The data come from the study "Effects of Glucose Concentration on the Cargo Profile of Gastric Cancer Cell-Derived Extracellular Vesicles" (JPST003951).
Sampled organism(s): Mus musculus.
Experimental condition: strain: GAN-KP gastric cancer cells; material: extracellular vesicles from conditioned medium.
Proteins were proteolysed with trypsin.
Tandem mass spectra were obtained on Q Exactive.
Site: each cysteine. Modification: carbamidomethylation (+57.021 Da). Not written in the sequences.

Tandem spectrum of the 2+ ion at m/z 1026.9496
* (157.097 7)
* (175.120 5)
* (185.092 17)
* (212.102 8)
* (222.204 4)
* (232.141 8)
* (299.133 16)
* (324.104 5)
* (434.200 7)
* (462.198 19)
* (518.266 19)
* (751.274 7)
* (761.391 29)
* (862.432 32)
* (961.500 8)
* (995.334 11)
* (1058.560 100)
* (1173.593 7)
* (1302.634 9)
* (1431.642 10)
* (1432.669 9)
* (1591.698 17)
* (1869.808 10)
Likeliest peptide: SPNYCEEDPVTGSVGTQGR
Probability correct: 99%
Close rivals: nothing close
Molecular formula: C83H129N25O34S; Calculated monoisotopic mass: 2051.8854 Da; Error: -0.4 ppm; Explained intensity: 89%; Bond coverage: 12 of 18; Source protein: Protein Wnt-7a (Wnt7a, P24383); Protein positions: 274-292; Precursor neutral mass: 2051.885 Da
Marked peaks:
* (157.097 7) a2
* (175.120 5) y1
* (185.092 17) b2
* (212.102 8) internal PN
* (222.204 4) ?
* (232.141 8) y2
* (299.133 16) b3
* (324.104 5) internal YC
* (434.200 7) ?
* (462.198 19) b4
* (518.266 19) y5
* (751.274 7) b6
* (761.391 29) y8
* (862.432 32) y9
* (961.500 8) y10
* (995.334 11) b8
* (1058.560 100) y11
* (1173.593 7) y12
* (1302.634 9) y13
* (1431.642 10) ?
* (1432.669 9) ?
* (1591.698 17) y15
* (1869.808 10) ?